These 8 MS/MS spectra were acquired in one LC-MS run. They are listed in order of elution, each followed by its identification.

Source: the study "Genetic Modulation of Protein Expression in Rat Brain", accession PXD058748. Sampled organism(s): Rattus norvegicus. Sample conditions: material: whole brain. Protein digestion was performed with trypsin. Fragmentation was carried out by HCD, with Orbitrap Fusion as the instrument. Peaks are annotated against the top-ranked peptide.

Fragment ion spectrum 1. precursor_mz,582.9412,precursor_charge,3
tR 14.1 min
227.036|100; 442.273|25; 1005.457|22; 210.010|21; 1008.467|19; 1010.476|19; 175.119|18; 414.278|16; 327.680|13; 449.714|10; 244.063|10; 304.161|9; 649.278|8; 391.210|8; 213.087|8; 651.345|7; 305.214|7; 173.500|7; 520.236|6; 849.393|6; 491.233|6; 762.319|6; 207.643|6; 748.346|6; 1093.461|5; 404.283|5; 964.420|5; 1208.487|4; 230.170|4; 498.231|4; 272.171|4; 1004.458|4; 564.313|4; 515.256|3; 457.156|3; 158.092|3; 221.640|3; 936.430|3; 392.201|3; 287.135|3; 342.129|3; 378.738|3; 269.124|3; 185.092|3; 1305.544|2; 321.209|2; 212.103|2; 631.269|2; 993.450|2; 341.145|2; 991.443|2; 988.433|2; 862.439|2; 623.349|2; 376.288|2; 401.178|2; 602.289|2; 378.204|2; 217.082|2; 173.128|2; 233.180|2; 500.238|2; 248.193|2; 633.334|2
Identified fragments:
175.119: y1 +R
304.161: y2 +E
520.236: y4 +SE
649.278: y5 +E
748.346: y6 +V
849.393: y7 +T
964.420: y8 +D
1093.461: y9 +E
1208.487: y10 +D
1305.544: y11 +P
442.273: b1 +(tmtpro)-H
221.640: b1^2
327.680: b3^2 +PD
392.201: b4^2 +E
449.714: b5^2 +D
500.238: b6^2 +T
158.092: y1-NH3
287.135: y2-NH3
631.269: y5-H2O
491.233: b6-H2O^2
414.278: a1
342.129: int PDE
457.156: int PDED
305.214: cleaved tag
Candidate: (tmtpro)-HPDEDTVESEER (0.99)
Monoisotopic mass: 1745.8029 Da
Precursor mass error: -0.6 ppm
Cleavages seen: 10 of 11
Source protein: Protein phosphatase 4, regulatory subunit 2 (Ppp4r2, D4A8H5)

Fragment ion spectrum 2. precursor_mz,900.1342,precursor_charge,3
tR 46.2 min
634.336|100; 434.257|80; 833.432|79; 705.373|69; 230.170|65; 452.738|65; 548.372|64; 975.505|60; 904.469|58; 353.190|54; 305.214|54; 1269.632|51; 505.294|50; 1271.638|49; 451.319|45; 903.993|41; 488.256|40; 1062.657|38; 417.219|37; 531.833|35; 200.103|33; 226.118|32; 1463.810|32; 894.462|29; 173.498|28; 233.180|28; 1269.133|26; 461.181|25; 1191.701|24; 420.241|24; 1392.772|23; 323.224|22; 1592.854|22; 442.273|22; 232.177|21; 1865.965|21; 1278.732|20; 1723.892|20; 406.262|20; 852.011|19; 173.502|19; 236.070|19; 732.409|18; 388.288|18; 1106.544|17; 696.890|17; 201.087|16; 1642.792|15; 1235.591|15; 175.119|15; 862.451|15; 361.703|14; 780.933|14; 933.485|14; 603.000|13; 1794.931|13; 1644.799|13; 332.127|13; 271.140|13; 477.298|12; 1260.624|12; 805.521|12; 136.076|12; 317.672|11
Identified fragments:
451.319: y1 +K(tmtpro)
548.372: y2 +P
805.521: y4 +TR
1062.657: y7 +GSL
531.833: y7^2
1191.701: y8 +E
1278.732: y9 +S
1392.772: y10 +N
696.890: y10^2
1463.810: y11 +A
732.409: y11^2
1592.854: y12 +E
1723.892: y13 +M
862.451: y13^2
1794.931: y14 +A
1865.965: y15 +A
933.485: y15^2
434.257: b1 +(tmtpro)-E
505.294: b2 +A
634.336: b3 +E
705.373: b4 +A
833.432: b5 +Q
904.469: b6 +A
975.505: b7 +A
1106.544: b8 +M
1235.591: b9 +E
406.262: a1
477.298: a2
894.462: precursor-NH3^3
200.103: int AQ
201.087: int AE
271.140: int AQA
332.127: int AME
305.214: cleaved tag
Candidate: (tmtpro)-EAEAQAAMEANSEGSLTRPK(tmtpro) (0.99)
Monoisotopic mass: 2697.3889 Da
Precursor mass error: -3.0 ppm
Cleavages seen: 16 of 19
Source protein: Complexin-1 (Cplx1, P63041)

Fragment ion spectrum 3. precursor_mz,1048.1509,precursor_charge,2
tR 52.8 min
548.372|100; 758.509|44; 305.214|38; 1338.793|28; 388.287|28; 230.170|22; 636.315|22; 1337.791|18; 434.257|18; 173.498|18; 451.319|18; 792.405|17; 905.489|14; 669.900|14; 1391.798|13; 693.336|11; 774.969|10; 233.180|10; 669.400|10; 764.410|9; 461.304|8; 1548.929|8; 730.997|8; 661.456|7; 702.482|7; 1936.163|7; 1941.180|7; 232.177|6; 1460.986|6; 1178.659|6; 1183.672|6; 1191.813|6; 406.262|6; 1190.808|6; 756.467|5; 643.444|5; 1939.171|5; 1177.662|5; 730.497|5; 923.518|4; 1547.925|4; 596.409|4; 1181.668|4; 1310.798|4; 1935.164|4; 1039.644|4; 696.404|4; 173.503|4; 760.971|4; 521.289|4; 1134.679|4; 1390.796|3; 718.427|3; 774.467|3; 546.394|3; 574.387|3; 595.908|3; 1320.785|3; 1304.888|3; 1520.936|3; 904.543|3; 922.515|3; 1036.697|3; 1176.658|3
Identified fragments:
451.319: y1 +K(tmtpro)
548.372: y2 +P
661.456: y3 +L
758.509: y4 +P
1190.808: y5 +K(tmtpro)
595.908: y5^2
730.497: y8^2 +GVL
434.257: b1 +(tmtpro)-E
521.289: b2 +S
636.315: b3 +D
693.336: b4 +G
792.405: b5 +V
905.489: b6 +L
1337.791: b7 +K(tmtpro)
669.400: b7^2
1547.925: b9 +PL
774.467: b9^2
643.444: y3-H2O
406.262: a1
764.410: a5
1039.644: precursor-NH3^2
546.394: int LK(tmtpro)
702.482: int GVLK(tmtpro)
305.214: cleaved tag
596.409: y5^2+i
669.900: b7^2+i
730.997: y8^2+i
1191.813: y5+i
1338.793: b7+i
1548.929: b9+i
Candidate: (tmtpro)-ESDGVLK(tmtpro)PLPK(tmtpro) (0.99)
Monoisotopic mass: 2094.2870 Da
Precursor mass error: +0.1 ppm
Cleavages seen: 10 of 10
Source protein: Alanine--tRNA ligase, cytoplasmic (Aars1, P50475)

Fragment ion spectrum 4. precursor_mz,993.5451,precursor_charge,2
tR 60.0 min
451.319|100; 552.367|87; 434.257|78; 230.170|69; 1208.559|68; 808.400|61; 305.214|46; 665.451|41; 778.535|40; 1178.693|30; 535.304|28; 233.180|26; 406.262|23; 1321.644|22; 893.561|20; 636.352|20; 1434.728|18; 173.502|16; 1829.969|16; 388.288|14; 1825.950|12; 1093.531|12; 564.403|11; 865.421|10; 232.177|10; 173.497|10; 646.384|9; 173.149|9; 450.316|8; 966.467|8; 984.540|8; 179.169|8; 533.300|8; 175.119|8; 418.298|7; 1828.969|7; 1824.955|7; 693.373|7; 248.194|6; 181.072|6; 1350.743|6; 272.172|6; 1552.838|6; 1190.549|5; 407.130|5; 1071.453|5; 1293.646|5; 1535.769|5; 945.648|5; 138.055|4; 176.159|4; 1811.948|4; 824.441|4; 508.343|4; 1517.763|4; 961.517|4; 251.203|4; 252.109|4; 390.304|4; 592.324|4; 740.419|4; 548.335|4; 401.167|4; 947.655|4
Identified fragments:
451.319: y1 +K(tmtpro)
552.367: y2 +T
665.451: y3 +L
778.535: y4 +L
893.561: y5 +D
1178.693: y8 +GEV
1350.743: y10 +GD
1552.838: y12 +TT
434.257: b1 +(tmtpro)-E
535.304: b2 +T
636.352: b3 +T
693.373: b4 +G
808.400: b5 +D
865.421: b6 +G
1093.531: b8 +EV
1208.559: b9 +D
1321.644: b10 +L
1434.728: b11 +L
1535.769: b12 +T
1190.549: b9-H2O
1517.763: b12-H2O
406.262: a1
1293.646: a10
984.540: precursor-H2O^2
401.167: int DGEV
305.214: cleaved tag
Candidate: (tmtpro)-ETTGDGEVDLLTK(tmtpro) (0.99)
Monoisotopic mass: 1985.0814 Da
Precursor mass error: -2.9 ppm
Cleavages seen: 11 of 12
Source protein: ATP binding cassette subfamily F member 2 (Abcf2, A0A096MIV5)

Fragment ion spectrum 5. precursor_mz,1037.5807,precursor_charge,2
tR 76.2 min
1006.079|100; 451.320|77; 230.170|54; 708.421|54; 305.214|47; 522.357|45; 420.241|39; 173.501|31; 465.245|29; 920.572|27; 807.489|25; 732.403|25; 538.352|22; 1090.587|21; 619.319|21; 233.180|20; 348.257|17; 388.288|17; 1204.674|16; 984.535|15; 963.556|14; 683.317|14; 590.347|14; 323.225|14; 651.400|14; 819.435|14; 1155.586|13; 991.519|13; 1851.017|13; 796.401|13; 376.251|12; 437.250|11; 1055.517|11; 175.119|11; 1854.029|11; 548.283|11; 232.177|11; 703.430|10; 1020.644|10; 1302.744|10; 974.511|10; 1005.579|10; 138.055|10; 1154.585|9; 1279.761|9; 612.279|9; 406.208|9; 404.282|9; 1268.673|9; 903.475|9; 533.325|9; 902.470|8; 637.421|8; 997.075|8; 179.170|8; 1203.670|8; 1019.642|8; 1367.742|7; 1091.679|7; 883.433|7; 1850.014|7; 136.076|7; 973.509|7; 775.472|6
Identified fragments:
451.320: y1 +K(tmtpro)
522.357: y2 +A
651.400: y3 +E
708.421: y4 +G
807.489: y5 +V
920.572: y6 +L
1019.642: y7 +V
465.245: b1 +(tmtpro)-C(cam)
612.279: b2 +M(ox)
683.317: b3 +A
796.401: b4 +L
883.433: b5 +S
1055.517: b7 +TA
1154.585: b8 +V
548.283: b2-CH4SO
619.319: b3-CH4SO
732.403: b4-CH4SO
819.435: b5-CH4SO
991.519: b7-CH4SO
1090.587: b8-CH4SO
1203.670: b9-CH4SO
1302.744: b10-CH4SO
437.250: a1
1005.579: precursor-CH4SO^2
305.214: cleaved tag
1155.586: b8+i
Candidate: (tmtpro)-C(cam)M(ox)ALSTAVLVGEAK(tmtpro) (0.99)
Monoisotopic mass: 2073.1459 Da
Precursor mass error: +0.4 ppm
Cleavages seen: 12 of 13
Source protein: Methylmalonate-semialdehyde/malonate-semialdehyde dehydrogenase [acylating], mitochondrial (Aldh6a1, Q02253)

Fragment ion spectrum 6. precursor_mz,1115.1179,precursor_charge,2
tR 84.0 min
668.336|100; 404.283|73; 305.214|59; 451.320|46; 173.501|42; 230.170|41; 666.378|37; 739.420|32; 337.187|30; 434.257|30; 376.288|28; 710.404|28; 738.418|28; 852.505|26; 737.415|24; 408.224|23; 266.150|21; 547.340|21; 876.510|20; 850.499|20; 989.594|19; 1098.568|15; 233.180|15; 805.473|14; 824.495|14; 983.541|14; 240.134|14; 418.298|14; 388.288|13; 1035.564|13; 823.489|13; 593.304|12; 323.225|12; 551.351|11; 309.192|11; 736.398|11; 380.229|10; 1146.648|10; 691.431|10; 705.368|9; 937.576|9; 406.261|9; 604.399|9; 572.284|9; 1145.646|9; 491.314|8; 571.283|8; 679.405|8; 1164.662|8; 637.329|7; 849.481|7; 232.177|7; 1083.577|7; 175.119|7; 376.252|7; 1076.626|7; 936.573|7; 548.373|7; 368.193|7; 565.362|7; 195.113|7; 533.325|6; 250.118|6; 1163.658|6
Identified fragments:
451.320: y1 +K(tmtpro)
565.362: y2 +N
679.405: y3 +N
434.257: b1 +(tmtpro)-E
547.340: b2 +L
710.404: b3 +Y
823.489: b4 +L
936.573: b5 +I
805.473: b4-H2O
406.261: a1
305.214: cleaved tag
824.495: b4+i
Candidate: (tmtpro)-ELYLIGNLNSENNK(tmtpro) (0.99)
Monoisotopic mass: 2228.2298 Da
Precursor mass error: -3.8 ppm
Cleavages seen: 8 of 13
Source protein: Volume-regulated anion channel subunit LRRC8D (Lrrc8d, Q5U308)

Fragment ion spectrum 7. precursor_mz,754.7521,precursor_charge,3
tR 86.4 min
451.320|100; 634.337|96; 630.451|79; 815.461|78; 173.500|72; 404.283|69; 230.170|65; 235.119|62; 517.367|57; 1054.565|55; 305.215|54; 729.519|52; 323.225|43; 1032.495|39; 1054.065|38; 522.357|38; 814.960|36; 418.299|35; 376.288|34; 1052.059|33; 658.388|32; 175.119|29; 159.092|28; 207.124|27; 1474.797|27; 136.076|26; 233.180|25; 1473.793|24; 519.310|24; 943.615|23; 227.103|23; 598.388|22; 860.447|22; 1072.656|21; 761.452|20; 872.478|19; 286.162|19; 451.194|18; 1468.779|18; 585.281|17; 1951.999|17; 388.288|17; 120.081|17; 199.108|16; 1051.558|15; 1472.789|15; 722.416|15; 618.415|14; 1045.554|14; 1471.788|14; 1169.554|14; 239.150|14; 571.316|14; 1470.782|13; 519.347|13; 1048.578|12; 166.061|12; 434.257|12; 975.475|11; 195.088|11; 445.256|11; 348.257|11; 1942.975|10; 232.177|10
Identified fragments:
451.320: y1 +K(tmtpro)
598.388: y2 +F
761.452: y3 +Y
1048.578: y5 +TW
814.960: y10^2
872.478: y11^2 +D
404.283: b1 +(tmtpro)-V
519.310: b2 +D
634.337: b3 +D
445.256: b5^2 +VR
376.288: a1
120.081: Imm-F
136.076: Imm-Y
159.092: Imm-W
305.215: cleaved tag
Candidate: (tmtpro)-VDDVRPEVTWYFK(tmtpro) (0.99)
Monoisotopic mass: 2261.2341 Da
Precursor mass error: +0.1 ppm
Cleavages seen: 8 of 12
Source protein: Prostaglandin F2 receptor negative regulator (Ptgfrn, Q62786)

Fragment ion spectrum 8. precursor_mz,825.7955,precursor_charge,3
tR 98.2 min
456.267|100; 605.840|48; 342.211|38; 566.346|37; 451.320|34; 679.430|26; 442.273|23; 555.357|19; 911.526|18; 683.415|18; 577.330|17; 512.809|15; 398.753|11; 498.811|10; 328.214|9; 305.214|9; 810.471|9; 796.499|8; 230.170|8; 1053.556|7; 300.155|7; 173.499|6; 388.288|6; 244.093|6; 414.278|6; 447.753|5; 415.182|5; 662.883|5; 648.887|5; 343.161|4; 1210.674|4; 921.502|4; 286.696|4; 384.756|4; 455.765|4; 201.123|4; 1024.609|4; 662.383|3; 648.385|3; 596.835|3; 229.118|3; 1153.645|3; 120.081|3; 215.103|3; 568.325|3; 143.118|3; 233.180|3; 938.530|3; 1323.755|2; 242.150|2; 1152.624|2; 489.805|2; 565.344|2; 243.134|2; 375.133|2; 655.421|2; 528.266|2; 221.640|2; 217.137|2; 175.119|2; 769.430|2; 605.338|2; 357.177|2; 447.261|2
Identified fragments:
451.320: y1 +K(tmtpro)
566.346: y2 +D
679.430: y3 +I
810.471: y4 +M
938.530: y5 +Q
1053.556: y6 +D
1152.624: y7 +V
442.273: b1 +(tmtpro)-H
221.640: b1^2
555.357: b2 +L
683.415: b3 +Q
342.211: b3^2
796.499: b4 +I
398.753: b4^2
911.526: b5 +D
456.267: b5^2
1024.609: b6 +I
512.809: b6^2
1153.645: b7 +E
577.330: b7^2
1210.674: b8 +G
605.840: b8^2
1323.755: b9 +L
662.383: b9^2
769.430: b11^2 +VD
921.502: y5-NH3
447.261: b5-H2O^2
447.753: b5-NH3^2
568.325: b7-H2O^2
596.835: b8-H2O^2
414.278: a1
655.421: a3
201.123: int ID-CO
215.103: int VD
229.118: int ID
242.150: int LQ
243.134: int IE
244.093: int DQ
300.155: int IEG
343.161: int VDQ
357.177: int QID
375.133: int DQM
415.182: int DIEG
305.214: cleaved tag
662.883: b9^2+i
Candidate: (tmtpro)-HLQIDIEGLVDQMIDK(tmtpro) (0.99)
Monoisotopic mass: 2474.3700 Da
Precursor mass error: -2.1 ppm
Cleavages seen: 15 of 15